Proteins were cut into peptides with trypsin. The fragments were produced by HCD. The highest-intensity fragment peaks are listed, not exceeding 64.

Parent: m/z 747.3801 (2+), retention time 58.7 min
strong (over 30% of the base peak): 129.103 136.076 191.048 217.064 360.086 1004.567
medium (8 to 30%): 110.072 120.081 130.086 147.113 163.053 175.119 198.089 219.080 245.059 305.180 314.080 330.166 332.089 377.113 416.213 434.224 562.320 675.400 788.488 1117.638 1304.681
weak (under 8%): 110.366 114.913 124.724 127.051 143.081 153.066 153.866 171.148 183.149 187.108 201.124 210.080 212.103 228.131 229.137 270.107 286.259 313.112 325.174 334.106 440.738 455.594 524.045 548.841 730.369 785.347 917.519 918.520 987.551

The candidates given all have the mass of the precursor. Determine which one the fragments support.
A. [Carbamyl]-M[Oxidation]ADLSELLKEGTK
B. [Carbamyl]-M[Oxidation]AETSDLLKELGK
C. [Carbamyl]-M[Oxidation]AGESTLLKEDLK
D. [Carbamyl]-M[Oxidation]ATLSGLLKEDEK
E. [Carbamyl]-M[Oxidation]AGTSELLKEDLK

A - [Carbamyl]-M[Oxidation]ADLSELLKEGTK.

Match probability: 99%
Peak annotations:
147.113: y1
305.180: y3
434.224: y4
562.320: y5
675.400: y6
788.488: y7
917.519: y8
1004.567: y9
1117.638: y10
191.048: b1
377.113: b3
129.103: y1-H2O
130.086: y1-NH3
416.213: y4-H2O
987.551: y9-NH3
198.089: b2-CH4SO
313.112: b3-CH4SO
163.053: a1
201.124: int LS
330.166: int LSE
918.520: y8 iso1